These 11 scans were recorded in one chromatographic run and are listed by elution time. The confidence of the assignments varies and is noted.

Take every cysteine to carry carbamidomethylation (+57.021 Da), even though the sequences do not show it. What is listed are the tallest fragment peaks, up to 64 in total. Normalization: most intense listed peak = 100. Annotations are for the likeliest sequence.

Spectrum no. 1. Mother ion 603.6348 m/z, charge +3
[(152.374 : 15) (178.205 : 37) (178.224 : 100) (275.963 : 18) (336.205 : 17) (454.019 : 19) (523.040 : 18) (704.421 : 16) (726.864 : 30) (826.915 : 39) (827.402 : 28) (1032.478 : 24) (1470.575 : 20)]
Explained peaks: 1032.478 is y8; 726.864 is y12 2+; 826.915 is y14 2+
Best match: GVEAVAIHGGK[+114.0429]DQEER
Estimated probability: 60%
Precursor neutral mass: 1807.883 Da

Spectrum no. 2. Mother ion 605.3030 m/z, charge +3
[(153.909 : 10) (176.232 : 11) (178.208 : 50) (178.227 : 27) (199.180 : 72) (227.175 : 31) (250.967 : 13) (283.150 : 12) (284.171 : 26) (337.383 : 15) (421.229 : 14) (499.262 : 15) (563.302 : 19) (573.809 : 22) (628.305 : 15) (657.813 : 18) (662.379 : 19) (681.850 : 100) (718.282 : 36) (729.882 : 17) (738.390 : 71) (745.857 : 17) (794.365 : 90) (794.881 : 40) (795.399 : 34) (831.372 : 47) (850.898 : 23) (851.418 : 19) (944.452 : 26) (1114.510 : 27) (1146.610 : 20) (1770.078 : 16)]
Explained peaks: 499.262 is y5; 628.305 is y6; 1114.510 is y9; 657.813 is y11 2+; 794.365 is y14 2+; 850.898 is y15 2+; 227.175 is b2; 199.180 is a2
Best match: LLSDATVEK[+114.0429]DESHAGK
Estimated probability: 90%
Monoisotopic mass: 1812.8854 Da
Error: +1.0 ppm
Explained intensity: 30%
Precursor neutral mass: 1812.887 Da

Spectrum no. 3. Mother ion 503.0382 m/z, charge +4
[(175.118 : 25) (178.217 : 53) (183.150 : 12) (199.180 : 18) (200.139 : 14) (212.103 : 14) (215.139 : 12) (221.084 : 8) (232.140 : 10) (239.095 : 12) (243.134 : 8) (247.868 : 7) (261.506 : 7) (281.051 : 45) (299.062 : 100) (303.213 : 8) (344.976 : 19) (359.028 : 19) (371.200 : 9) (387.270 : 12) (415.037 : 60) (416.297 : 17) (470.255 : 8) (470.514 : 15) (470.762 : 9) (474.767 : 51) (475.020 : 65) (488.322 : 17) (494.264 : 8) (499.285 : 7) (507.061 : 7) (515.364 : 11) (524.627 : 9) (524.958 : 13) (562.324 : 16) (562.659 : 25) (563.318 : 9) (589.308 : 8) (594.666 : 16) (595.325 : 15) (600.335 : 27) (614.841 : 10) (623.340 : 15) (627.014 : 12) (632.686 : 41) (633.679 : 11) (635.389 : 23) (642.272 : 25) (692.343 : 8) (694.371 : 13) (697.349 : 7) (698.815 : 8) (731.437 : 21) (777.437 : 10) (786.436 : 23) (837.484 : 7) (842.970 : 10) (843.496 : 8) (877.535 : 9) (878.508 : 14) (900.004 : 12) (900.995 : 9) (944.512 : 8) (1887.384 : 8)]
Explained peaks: 175.118 is y1; 303.213 is y2; 416.297 is y3; 515.364 is y4; 731.437 is y6; 878.508 is y7; 786.436 is y12 2+; 524.627 is y12 3+; 842.970 is y13 2+; 562.324 is y13 3+; 900.004 is y14 2+; 600.335 is y14 3+; 632.686 is y15 3+; 474.767 is y15 4+; 200.139 is y3-NH3 2+; 777.437 is y12-H2O 2+; 183.150 is a2; 475.020 is y15 4+ M+1; 524.958 is y12 3+ M+1; 562.659 is y13 3+ M+1
Best match: LPNLGK[+114.0429]HEKFSEVLKR
Estimated probability: 60%
Other contenders: LPNLGKHEK[+114.0429]FSEVLKR, 35%
Precursor neutral mass: 2008.124 Da

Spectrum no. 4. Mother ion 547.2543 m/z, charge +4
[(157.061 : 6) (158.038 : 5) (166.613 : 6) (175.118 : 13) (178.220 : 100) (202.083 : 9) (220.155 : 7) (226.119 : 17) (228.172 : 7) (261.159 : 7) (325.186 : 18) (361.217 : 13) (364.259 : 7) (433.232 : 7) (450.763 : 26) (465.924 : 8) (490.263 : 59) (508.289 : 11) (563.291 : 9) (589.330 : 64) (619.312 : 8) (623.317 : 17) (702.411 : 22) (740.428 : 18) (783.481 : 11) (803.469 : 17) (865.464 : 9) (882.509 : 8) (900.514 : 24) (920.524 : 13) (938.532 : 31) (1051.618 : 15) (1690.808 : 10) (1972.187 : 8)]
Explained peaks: 175.118 is y1; 508.289 is y4; 623.317 is y5; 865.464 is y6; 433.232 is y6 2+; 563.291 is y8 2+; 202.083 is b2
Best match: SNAYHFPDEPYK[+114.0429]DGYIR
Estimated probability: 90%
Monoisotopic mass: 2184.9865 Da
Error: +0.7 ppm
Explained intensity: 12%
Precursor neutral mass: 2184.988 Da

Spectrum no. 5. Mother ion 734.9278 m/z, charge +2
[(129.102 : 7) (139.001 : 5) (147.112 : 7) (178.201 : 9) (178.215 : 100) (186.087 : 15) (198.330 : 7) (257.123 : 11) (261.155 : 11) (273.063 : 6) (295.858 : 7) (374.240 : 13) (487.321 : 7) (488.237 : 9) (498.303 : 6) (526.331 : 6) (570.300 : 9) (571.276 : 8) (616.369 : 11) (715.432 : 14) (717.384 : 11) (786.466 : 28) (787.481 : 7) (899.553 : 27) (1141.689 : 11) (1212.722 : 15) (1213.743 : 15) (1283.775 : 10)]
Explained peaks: 147.112 is y1; 261.155 is y2; 374.240 is y3; 487.321 is y4; 616.369 is y5; 715.432 is y6; 786.466 is y7; 899.553 is y8; 1141.689 is y9; 1212.722 is y10; 1283.775 is y11; 186.087 is b2; 257.123 is b3; 570.300 is b5; 129.102 is y1-H2O; 498.303 is internal AAK[+114.0429]L; 526.331 is internal K[+114.0429]LAV
Best match: NAAAK[+114.0429]LAVEILNK
Estimated probability: 99%
Monoisotopic mass: 1467.8409 Da
Error: +0.1 ppm
Explained intensity: 53%
Precursor neutral mass: 1467.841 Da

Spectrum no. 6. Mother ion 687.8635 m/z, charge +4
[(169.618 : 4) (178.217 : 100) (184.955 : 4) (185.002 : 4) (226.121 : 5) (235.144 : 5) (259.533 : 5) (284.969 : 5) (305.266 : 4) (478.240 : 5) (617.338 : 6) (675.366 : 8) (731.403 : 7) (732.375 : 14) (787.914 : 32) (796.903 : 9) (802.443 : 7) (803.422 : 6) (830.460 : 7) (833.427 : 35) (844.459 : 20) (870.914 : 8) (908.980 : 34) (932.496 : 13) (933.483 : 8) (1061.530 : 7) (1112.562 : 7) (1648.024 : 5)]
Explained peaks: 732.375 is y6; 833.427 is y7; 932.496 is y8; 1061.530 is y9; 675.366 is b10 2+; 787.914 is b13 2+; 844.459 is b14 2+; 908.980 is b15 2+; 226.121 is internal PQ
Best match: ISFHLK[+114.0429]HPQFPAGLEVTDEVLEK
Estimated probability: 90%
Monoisotopic mass: 2747.4283 Da
Error: -1.2 ppm
Explained intensity: 45%
Precursor neutral mass: 2747.425 Da

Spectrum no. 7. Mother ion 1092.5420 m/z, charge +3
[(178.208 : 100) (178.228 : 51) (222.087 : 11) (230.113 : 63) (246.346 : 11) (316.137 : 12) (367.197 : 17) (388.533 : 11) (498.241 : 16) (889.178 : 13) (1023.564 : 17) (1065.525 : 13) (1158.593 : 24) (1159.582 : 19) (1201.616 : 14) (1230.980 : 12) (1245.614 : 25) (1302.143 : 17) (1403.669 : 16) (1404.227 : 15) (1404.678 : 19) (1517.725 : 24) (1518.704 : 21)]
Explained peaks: 367.197 is y3; 498.241 is y4; 1158.593 is y10; 1403.669 is y12; 1517.725 is y13; 1245.614 is y20 2+; 230.113 is b2; 1404.678 is y12 M+1
Best match: TQIQSVEPYTK[+114.0429]QQLNNMSFAEIIMGYK
Estimated probability: 90%
Monoisotopic mass: 3274.6002 Da
Error: +1.2 ppm
Explained intensity: 38%
Precursor neutral mass: 3274.604 Da

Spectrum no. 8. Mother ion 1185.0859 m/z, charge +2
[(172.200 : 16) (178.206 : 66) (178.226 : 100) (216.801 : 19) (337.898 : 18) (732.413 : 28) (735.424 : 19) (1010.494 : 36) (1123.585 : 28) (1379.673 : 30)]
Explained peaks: 732.413 is y6; 1010.494 is y8; 1123.585 is y9; 1379.673 is y11
Best match: TFGK[+114.0429]QQWQQLYDTLNAWK
Estimated probability: 60%
Precursor neutral mass: 2368.157 Da

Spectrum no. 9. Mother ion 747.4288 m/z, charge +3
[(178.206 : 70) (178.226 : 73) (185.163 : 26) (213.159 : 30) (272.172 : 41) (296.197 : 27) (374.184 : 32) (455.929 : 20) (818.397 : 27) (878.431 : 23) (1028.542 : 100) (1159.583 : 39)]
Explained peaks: 818.397 is y7; 1028.542 is y9; 1159.583 is y10; 213.159 is b2; 185.163 is a2; 374.184 is internal K[+114.0429]M
Best match: VLLSLLSIK[+114.0429]MPITDADQIR
Estimated probability: 60%
Precursor neutral mass: 2239.265 Da

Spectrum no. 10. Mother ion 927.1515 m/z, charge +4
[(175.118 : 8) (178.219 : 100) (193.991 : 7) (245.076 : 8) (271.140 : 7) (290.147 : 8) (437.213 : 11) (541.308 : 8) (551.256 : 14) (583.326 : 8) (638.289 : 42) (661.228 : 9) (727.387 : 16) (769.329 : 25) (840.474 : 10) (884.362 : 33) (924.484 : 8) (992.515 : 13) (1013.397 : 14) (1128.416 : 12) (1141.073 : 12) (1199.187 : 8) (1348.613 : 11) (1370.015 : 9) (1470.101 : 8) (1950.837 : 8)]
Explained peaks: 175.118 is y1; 290.147 is y2; 437.213 is y3; 551.256 is y4; 638.289 is y5; 769.329 is y6; 884.362 is y7; 1013.397 is y8; 1128.416 is y9; 541.308 is b4; 727.387 is b5; 840.474 is b6; 245.076 is internal ED
Best match: AK[+114.0429]LNWLSVDFNNWKDWEDDSDEDMSNFDR
Estimated probability: 90%
Monoisotopic mass: 3704.5750 Da
Error: +0.5 ppm
Explained intensity: 50%
Precursor neutral mass: 3704.577 Da

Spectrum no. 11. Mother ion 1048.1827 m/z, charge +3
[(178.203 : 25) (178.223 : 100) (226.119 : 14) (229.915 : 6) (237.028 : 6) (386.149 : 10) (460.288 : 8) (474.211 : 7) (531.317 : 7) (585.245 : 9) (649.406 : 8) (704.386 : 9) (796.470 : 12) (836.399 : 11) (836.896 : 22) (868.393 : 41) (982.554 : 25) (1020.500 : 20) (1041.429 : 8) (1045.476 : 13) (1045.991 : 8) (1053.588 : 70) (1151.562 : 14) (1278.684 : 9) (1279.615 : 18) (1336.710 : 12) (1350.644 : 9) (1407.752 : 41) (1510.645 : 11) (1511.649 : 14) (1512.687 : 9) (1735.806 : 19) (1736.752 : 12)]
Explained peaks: 531.317 is y5; 1020.500 is y9; 1151.562 is y10; 1279.615 is y11; 1350.644 is y12; 1510.645 is y13; 1735.806 is y15; 868.393 is y15 2+; 1045.476 is y18 2+; 649.406 is b6; 796.470 is b7; 982.554 is b8; 1053.588 is b9; 1336.710 is b11; 1407.752 is b12; 704.386 is b12 2+; 836.399 is y15-CH4SO 2+; 226.119 is internal PQ; 386.149 is internal PQC; 585.245 is internal PQCAQ; 1511.649 is y13 M+1
Best match: SLLVVHFWAPWAPQCAQMNEVM[+15.9949]AELAK
Estimated probability: 90%
Monoisotopic mass: 3141.5238 Da
Error: +0.8 ppm
Explained intensity: 64%
Precursor neutral mass: 3141.526 Da

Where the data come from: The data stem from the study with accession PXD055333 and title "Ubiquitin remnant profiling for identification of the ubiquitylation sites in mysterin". Sample origin: Homo sapiens. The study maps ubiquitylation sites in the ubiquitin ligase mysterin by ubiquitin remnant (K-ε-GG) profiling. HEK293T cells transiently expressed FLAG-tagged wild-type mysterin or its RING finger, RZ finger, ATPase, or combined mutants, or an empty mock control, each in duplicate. Sample conditions: strain: HEK293T; material: cells; genotype: mysterin RING finger mutant (H4014N) overexpression; extract: K-ε-GG ubiquitin remnant peptide enrichment. Proteins were cut into peptides with trypsin. The instrument was Orbitrap Fusion Lumos, and the fragmentation method was HCD.